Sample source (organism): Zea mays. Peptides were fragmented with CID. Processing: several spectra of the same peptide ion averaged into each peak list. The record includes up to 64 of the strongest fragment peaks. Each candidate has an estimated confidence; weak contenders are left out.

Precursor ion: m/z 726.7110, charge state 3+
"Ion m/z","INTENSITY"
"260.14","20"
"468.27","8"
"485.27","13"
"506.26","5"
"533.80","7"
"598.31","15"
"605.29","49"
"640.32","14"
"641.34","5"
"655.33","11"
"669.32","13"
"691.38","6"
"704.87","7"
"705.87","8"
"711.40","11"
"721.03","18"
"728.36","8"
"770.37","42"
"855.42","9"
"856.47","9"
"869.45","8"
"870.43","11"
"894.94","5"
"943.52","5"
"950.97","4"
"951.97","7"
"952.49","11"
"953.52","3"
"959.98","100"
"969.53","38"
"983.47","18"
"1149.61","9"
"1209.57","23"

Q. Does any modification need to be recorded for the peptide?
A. No modification to report.

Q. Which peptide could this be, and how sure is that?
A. MKPIKEELPENVTYDMIK
How sure: firm
Other possibilities: none

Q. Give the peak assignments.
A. y10^2 at 605.29 | y6 at 770.37 | b8 at 969.53 | y10 at 1209.57 | b2 at 260.14 | p-NH3^3 at 721.03 | y8 at 983.47 | b10^2 at 598.31 | y16^3 at 640.32 | b8^2 at 485.27 | y5 at 669.32 | b11^2 at 655.33 | b7 at 856.47 | y7 at 869.45 | internal-PIKE at 468.27 | b9^2 at 533.80 | b12^2 at 704.87 | y4 at 506.26